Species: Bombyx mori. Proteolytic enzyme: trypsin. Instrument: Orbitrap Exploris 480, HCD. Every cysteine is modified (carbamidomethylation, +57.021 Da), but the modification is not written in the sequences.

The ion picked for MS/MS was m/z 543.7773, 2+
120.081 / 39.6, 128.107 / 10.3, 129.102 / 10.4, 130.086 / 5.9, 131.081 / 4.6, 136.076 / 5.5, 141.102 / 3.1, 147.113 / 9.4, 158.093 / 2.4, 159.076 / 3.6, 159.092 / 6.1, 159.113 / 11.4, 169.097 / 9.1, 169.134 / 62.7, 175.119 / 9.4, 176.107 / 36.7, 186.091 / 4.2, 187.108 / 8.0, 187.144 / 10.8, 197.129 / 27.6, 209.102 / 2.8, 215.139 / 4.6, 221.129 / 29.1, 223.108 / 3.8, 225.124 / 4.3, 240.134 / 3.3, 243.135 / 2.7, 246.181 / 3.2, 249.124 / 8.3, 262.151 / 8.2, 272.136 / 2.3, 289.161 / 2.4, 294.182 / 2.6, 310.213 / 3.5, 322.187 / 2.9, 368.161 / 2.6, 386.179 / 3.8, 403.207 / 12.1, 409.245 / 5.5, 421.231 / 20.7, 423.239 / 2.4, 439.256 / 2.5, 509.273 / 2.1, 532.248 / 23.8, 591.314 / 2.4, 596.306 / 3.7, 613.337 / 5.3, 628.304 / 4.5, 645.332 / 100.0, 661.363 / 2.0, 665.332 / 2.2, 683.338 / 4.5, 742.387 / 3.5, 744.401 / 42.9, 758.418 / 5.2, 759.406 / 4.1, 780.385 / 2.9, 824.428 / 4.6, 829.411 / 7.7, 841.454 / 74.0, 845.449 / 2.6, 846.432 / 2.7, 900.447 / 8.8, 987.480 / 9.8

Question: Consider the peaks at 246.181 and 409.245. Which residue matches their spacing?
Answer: The step is 163.064; tyrosine (Y) has residue mass 163.063 and matches it.

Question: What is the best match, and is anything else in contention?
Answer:
* VSASEGFYVK 0.99

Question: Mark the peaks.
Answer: 120.081 immonium F, 129.102 y(1)-18, 130.086 y(1)-17, 136.076 immonium Y, 147.113 y(1), 159.113 a(2), 169.097 b(2)-18, 187.108 b(2), 240.134 b(3)-18, 246.181 y(2), 409.245 y(3), 596.306 y(5)-17, 613.337 y(5), 829.411 y(7), 900.447 y(8), 987.480 y(9)

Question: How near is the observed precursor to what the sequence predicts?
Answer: The theoretical value, m/z 543.7769, yields a relative error of +0.7 ppm.

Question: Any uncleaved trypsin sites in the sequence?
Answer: There are none.